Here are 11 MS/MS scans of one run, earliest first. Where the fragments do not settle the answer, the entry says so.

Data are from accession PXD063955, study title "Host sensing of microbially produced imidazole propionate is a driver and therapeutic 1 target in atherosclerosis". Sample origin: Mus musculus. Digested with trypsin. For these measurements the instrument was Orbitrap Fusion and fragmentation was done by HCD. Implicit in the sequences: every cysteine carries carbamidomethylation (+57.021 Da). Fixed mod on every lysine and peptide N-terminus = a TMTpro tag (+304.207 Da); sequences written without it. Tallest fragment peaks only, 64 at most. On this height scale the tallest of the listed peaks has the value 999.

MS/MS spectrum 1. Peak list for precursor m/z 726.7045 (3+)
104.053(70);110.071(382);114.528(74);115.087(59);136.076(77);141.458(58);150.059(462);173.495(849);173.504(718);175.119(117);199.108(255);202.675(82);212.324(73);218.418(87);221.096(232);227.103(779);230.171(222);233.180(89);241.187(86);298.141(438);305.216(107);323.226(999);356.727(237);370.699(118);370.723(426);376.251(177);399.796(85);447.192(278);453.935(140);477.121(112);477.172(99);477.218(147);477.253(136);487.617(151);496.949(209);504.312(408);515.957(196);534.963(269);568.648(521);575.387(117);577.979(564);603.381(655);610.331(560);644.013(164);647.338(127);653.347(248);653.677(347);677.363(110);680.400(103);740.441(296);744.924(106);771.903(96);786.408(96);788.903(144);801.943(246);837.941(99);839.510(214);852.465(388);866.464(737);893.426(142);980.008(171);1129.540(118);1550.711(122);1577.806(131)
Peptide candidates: unknown

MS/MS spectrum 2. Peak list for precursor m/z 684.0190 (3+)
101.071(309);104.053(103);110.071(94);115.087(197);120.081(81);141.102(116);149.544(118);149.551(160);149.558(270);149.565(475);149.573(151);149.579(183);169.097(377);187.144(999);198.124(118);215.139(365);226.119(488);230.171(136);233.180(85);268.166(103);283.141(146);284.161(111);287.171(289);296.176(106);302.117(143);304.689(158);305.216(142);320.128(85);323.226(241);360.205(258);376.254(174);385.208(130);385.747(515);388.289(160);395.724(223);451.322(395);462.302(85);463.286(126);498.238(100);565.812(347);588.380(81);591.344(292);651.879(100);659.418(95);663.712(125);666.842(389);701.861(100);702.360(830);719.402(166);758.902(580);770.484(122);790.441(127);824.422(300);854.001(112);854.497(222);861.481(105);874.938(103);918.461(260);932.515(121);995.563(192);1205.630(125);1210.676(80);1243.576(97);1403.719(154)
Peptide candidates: not identified

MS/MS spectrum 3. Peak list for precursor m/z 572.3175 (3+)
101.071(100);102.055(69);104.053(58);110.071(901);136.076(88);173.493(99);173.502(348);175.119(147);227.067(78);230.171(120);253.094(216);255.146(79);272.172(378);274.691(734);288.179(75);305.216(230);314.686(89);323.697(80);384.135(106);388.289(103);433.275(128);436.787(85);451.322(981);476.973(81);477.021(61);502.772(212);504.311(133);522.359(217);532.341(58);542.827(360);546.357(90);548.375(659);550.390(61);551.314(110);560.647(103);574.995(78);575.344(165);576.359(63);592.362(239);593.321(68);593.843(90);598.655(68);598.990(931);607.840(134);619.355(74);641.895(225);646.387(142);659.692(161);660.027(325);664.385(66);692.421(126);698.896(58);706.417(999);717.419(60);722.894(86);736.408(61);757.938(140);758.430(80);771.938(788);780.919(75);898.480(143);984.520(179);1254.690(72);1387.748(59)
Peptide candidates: not identified

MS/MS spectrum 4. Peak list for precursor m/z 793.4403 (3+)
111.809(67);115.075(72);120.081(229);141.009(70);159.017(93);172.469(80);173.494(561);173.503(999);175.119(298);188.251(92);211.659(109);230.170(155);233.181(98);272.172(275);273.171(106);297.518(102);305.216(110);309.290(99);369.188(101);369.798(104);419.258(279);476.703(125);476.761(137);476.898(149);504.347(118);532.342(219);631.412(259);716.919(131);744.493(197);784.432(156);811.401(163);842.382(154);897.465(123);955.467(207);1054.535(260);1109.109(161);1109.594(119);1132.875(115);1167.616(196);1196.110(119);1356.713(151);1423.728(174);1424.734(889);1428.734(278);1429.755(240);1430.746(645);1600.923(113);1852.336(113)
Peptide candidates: no confident match

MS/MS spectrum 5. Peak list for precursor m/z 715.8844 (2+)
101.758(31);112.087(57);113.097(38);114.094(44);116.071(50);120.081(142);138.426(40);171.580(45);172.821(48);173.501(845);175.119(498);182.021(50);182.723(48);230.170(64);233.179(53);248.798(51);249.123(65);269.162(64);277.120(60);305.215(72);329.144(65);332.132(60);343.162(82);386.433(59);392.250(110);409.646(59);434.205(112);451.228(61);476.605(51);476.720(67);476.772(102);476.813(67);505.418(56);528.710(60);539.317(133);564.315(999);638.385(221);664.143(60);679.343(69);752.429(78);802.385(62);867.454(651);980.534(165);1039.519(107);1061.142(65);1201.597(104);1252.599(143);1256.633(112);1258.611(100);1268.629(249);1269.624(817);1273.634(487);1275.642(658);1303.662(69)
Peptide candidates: unknown

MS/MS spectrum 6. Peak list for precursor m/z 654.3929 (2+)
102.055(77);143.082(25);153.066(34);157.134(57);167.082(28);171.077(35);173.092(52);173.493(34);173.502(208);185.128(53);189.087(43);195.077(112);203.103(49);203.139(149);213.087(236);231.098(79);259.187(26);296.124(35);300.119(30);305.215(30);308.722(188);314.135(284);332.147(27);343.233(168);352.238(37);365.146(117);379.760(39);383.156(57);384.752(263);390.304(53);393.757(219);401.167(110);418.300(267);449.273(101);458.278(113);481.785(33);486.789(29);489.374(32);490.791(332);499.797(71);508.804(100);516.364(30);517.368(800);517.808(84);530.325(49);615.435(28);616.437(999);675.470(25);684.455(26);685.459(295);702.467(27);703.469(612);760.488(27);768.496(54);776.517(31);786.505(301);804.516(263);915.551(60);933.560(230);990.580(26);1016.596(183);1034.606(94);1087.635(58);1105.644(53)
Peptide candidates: no confident match

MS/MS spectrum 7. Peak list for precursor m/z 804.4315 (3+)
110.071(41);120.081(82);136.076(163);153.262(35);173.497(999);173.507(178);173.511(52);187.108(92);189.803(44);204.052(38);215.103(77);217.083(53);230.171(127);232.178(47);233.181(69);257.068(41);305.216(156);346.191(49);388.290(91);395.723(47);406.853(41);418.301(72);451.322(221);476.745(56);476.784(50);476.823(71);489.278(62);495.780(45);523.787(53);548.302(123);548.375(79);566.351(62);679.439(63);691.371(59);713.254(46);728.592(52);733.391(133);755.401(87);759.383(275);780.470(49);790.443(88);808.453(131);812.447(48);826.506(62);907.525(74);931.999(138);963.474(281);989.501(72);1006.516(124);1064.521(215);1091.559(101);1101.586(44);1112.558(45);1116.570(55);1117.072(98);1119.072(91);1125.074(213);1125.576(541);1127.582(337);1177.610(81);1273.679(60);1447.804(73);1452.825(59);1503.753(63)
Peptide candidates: unassigned

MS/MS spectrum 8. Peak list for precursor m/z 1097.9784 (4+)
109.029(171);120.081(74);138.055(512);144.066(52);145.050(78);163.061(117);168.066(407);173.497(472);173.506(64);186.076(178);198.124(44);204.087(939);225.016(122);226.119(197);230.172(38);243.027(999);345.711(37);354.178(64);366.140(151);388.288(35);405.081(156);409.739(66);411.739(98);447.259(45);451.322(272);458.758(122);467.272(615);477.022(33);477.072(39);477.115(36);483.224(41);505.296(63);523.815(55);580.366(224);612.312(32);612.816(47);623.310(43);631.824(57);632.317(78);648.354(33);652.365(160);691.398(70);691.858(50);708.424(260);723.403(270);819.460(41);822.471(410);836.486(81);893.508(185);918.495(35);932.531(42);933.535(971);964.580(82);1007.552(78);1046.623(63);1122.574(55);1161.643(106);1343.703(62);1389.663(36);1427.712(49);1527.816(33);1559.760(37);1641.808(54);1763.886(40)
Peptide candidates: no peptide assigned

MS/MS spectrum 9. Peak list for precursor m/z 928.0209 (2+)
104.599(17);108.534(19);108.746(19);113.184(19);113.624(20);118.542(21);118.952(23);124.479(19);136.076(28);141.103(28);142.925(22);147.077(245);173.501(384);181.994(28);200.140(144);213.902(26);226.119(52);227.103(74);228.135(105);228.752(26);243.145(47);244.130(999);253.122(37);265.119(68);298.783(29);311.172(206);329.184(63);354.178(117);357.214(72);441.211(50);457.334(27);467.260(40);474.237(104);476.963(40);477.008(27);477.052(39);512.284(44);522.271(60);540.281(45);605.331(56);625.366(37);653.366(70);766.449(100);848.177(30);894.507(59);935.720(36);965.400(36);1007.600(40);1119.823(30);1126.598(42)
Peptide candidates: unknown

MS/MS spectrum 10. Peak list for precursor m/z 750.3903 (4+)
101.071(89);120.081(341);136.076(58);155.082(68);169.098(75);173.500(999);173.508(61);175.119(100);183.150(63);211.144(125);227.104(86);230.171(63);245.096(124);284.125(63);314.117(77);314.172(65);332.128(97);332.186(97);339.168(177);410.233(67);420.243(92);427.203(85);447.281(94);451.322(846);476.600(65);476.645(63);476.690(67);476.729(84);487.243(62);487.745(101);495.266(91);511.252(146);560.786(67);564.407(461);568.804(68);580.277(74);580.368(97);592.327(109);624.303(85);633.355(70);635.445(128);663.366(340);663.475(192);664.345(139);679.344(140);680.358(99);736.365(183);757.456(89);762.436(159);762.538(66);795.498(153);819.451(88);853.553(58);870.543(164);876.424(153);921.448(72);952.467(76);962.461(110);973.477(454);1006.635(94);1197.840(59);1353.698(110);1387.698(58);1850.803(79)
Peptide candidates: not identified

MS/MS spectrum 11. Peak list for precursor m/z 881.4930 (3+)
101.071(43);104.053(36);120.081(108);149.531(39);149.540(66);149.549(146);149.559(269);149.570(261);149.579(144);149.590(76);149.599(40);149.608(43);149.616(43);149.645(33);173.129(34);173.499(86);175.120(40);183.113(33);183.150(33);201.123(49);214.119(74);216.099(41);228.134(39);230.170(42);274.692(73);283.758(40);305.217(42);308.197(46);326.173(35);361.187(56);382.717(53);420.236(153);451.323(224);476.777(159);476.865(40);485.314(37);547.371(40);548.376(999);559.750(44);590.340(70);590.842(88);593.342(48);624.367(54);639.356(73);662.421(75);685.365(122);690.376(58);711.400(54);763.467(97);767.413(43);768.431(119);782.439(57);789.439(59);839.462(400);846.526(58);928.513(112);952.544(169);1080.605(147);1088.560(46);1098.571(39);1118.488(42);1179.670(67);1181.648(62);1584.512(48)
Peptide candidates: not identified